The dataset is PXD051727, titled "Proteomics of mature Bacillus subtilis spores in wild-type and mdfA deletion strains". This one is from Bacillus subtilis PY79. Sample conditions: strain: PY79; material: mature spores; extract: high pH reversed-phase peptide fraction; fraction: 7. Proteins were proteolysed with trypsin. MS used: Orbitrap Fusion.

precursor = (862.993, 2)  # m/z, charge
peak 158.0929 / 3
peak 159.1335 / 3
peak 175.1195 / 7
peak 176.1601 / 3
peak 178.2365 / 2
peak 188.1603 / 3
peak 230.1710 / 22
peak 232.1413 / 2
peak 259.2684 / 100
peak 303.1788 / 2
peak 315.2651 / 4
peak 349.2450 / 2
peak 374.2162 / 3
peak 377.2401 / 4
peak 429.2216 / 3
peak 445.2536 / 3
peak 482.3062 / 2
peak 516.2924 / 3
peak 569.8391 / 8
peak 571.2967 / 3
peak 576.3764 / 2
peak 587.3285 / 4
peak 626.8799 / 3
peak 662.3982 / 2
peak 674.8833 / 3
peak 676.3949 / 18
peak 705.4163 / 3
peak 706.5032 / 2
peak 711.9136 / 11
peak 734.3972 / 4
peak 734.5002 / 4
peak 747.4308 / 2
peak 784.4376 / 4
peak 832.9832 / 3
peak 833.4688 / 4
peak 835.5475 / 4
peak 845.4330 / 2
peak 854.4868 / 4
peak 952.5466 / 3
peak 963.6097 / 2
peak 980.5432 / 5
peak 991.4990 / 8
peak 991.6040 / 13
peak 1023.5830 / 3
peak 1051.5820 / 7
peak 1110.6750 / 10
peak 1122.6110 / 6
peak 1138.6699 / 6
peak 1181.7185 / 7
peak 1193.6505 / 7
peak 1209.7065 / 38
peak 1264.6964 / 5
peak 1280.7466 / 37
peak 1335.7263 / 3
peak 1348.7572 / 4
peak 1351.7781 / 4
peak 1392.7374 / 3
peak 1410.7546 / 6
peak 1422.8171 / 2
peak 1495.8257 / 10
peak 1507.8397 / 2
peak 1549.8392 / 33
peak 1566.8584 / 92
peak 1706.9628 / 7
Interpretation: [TMT6plex]-FK[TMT6plex]EQFAAAAAGR (0.99)
Molecular formula: C73[13C]8H127N19[15N]2O20
Theoretical neutral mass: 1723.9775 Da
Matched intensity: 41%
Protein: Superoxide dismutase [Mn] (sodA, P54375)
Protein positions: 115-126
Observed mass: 1723.971 Da
Order taken from the database: E3-Q4
Ion assignments:
peak 158.0929 / 3 (y_1-17)
peak 159.1335 / 3 (unknown)
peak 175.1195 / 7 (y_1)
peak 176.1601 / 3 (unknown)
peak 178.2365 / 2 (unknown)
peak 188.1603 / 3 (unknown)
peak 230.1710 / 22 (cleaved tag)
peak 232.1413 / 2 (y_2)
peak 259.2684 / 100 (unknown)
peak 303.1788 / 2 (y_3)
peak 315.2651 / 4 (unknown)
peak 349.2450 / 2 (a_1)
peak 374.2162 / 3 (y_4)
peak 377.2401 / 4 (b_1)
peak 429.2216 / 3 (unknown)
peak 445.2536 / 3 (y_5)
peak 482.3062 / 2 (unknown)
peak 516.2924 / 3 (y_6)
peak 569.8391 / 8 (unknown)
peak 571.2967 / 3 (unknown)
peak 576.3764 / 2 (unknown)
peak 587.3285 / 4 (y_7)
peak 626.8799 / 3 (unknown)
peak 662.3982 / 2 (unknown)
peak 674.8833 / 3 (y_11^2)
peak 676.3949 / 18 (b_8^2)
peak 705.4163 / 3 (unknown)
peak 706.5032 / 2 (a_2)
peak 711.9136 / 11 (b_9^2)
peak 734.3972 / 4 (y_8)
peak 734.5002 / 4 (b_2)
peak 747.4308 / 2 (b_10^2)
peak 784.4376 / 4 (unknown)
peak 832.9832 / 3 (unknown)
peak 833.4688 / 4 (unknown)
peak 835.5475 / 4 (a_3)
peak 845.4330 / 2 (y_9-17)
peak 854.4868 / 4 (precursor-17^2)
peak 952.5466 / 3 (unknown)
peak 963.6097 / 2 (a_4)
peak 980.5432 / 5 (unknown)
peak 991.4990 / 8 (y_10)
peak 991.6040 / 13 (b_4)
peak 1023.5830 / 3 (unknown)
peak 1051.5820 / 7 (unknown)
peak 1110.6750 / 10 (a_5)
peak 1122.6110 / 6 (unknown)
peak 1138.6699 / 6 (b_5)
peak 1181.7185 / 7 (a_6)
peak 1193.6505 / 7 (unknown)
peak 1209.7065 / 38 (b_6)
peak 1264.6964 / 5 (unknown)
peak 1280.7466 / 37 (b_7)
peak 1335.7263 / 3 (unknown)
peak 1348.7572 / 4 (y_11)
peak 1351.7781 / 4 (b_8)
peak 1392.7374 / 3 (unknown)
peak 1410.7546 / 6 (unknown)
peak 1422.8171 / 2 (b_9)
peak 1495.8257 / 10 (unknown)
peak 1507.8397 / 2 (unknown)
peak 1549.8392 / 33 (unknown)
peak 1566.8584 / 92 (unknown)
peak 1706.9628 / 7 (unknown)